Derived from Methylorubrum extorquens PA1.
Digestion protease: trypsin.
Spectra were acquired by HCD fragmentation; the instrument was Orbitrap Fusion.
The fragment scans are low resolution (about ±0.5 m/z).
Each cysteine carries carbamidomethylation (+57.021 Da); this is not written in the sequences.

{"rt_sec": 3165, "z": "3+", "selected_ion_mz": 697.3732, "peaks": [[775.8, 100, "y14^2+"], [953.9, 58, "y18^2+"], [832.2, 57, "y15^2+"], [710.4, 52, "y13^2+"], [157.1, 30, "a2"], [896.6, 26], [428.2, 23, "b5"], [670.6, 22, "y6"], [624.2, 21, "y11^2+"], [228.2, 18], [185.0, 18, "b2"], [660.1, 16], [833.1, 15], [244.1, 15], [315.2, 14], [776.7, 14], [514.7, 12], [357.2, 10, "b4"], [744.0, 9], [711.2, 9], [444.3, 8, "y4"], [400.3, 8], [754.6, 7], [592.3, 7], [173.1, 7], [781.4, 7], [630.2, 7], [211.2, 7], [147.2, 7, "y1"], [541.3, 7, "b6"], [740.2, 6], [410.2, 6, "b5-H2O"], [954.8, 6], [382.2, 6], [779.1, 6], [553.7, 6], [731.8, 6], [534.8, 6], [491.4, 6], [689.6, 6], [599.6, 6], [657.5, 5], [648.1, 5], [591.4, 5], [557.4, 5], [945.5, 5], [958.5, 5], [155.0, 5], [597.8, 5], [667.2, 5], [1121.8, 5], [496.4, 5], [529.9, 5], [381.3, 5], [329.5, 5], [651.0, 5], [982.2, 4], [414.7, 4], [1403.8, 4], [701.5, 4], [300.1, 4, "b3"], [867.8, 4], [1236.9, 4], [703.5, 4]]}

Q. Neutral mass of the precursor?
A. 2089.098 Da, from (m/z − 1.00728) × 3.

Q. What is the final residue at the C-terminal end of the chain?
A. The residue is lysine (K).

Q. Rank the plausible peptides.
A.
#1 ALDGAIMTAPAHRDPELLAK - almost certain

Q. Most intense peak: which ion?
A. m/z 775.8 is identified as y14^2+, representing the last 14 residues (MTAPAHRDPELLAK), charge 2+.